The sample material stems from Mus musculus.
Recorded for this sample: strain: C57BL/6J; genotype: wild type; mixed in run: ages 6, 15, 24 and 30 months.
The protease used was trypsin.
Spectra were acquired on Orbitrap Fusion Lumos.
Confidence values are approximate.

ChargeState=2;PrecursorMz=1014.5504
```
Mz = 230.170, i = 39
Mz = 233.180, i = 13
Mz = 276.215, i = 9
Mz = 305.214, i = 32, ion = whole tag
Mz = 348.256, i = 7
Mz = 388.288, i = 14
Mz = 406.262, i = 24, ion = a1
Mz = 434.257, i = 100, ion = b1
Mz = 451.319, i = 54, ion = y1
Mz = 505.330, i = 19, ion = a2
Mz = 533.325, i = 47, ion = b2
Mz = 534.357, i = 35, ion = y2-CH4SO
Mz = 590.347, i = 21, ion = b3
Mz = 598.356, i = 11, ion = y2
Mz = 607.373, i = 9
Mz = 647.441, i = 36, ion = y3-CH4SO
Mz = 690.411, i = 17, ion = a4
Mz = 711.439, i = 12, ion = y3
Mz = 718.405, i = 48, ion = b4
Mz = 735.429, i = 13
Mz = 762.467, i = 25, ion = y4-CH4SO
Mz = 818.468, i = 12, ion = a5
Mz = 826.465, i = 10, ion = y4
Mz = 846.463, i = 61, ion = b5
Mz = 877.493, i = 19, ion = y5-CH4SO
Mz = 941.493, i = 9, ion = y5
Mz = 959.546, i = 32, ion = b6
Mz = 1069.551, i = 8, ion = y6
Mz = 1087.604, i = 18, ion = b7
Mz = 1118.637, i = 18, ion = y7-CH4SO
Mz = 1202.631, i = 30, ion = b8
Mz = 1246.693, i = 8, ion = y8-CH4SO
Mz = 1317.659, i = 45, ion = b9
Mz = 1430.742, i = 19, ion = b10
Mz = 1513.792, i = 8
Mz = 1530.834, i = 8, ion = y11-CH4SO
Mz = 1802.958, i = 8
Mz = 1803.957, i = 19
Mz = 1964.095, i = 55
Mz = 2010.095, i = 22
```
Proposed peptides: {"(tmtpro)-EVGQQLQDDLM(ox)K(tmtpro)": 0.99}
Mods: a TMTpro tag on the N-terminus, oxidation on M11 and a TMTpro tag on K12 | Formula: C74[13C]14H148N18[15N]4O29S | Precursor mass error: +0.4 ppm | Explained intensity: 78% | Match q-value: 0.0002 | Taxon: Mus musculus | Stretches of unproven order: none